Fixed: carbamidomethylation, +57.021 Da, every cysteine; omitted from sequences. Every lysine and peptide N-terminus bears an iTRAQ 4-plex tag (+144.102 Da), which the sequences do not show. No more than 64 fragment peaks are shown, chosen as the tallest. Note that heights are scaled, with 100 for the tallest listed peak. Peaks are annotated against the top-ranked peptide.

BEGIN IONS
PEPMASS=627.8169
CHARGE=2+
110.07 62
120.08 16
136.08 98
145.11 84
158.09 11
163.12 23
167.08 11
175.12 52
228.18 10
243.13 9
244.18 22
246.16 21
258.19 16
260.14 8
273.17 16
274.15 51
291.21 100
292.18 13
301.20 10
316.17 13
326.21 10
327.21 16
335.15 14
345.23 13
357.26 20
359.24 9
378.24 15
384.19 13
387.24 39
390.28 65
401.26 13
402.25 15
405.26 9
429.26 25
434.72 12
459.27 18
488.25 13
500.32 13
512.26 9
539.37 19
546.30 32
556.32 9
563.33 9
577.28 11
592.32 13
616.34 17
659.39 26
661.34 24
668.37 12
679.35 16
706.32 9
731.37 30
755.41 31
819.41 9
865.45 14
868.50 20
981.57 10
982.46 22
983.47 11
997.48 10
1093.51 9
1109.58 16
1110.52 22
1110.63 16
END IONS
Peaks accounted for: 136.08 [immonium Y], 145.11 [whole tag], 158.09 [y1-NH3], 175.12 [y1], 273.17 [b1], 335.15 [y2], 577.28 [y4], 706.32 [y5], 819.41 [y6], 982.46 [y7]
Sequences that fit:
1) QYLELECR | very strong
Modifications: only the fixed ones | Share of listed intensity explained: 23% | Bonds covered: 6 of 7 | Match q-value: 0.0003 | Protein: Serine/threonine-protein kinase TAO1 (Taok1, Q5F2E8) | Organism: Mus musculus | Observed mass: 1253.619 Da | Order not shown by the fragments: L5-E6

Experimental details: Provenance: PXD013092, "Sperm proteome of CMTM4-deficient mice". Taxonomy: Mus musculus. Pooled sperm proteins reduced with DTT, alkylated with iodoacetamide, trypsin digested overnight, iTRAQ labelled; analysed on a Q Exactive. Sample conditions: material: sperm; itraq mix: Cmtm4 knockout and wild type. Peptides were produced with trypsin as the protease. Acquisition was done on Q Exactive.